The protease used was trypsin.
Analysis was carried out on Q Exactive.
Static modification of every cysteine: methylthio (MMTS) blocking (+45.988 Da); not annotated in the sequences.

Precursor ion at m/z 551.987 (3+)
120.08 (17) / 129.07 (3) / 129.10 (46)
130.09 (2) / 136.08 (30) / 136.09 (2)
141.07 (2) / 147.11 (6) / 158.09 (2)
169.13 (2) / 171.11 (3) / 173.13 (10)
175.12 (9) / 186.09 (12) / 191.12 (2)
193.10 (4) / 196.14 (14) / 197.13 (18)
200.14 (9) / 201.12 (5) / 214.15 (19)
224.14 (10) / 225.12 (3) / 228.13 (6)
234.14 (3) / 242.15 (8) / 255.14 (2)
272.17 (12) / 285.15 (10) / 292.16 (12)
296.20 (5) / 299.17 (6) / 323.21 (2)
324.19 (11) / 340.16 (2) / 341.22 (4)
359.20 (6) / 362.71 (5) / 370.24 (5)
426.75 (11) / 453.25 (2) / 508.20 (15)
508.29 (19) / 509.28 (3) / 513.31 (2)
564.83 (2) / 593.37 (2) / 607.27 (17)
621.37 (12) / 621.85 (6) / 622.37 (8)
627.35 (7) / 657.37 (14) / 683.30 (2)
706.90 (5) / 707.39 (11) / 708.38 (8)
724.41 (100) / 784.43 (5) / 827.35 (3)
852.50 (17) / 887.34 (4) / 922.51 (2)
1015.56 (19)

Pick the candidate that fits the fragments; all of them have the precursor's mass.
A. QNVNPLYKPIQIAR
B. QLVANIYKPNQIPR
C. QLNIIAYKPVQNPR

Answer: B (QLVANIYKPNQIPR).

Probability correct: 0.99
Peak annotations: 136.08 immonium Y; 158.09 y1-NH3+; 171.11 internal VA; 175.12 y1+; 186.09 internal AN; 200.14 internal NI-CO; 214.15 a2+; 224.14 b2-H2O+; 225.12 b2-NH3+; 228.13 internal NI; 242.15 b2+; 255.14 y2-NH3+; 272.17 y2+; 285.15 internal VAN; 292.16 internal YK; 299.17 internal ANI; 323.21 b3-H2O+; 324.19 b3-NH3+; 340.16 internal PNQ; 341.22 b3+; 362.71 y6++; 426.75 y7++; 508.29 y8++; 513.31 y4+; 564.83 y9++; 621.37 b6-H2O+; 621.85 y10++; 627.35 y5+; 657.37 y11++; 706.90 y12++; 724.41 y6+; 784.43 b7-H2O+; 852.50 y7+; 1015.56 y8+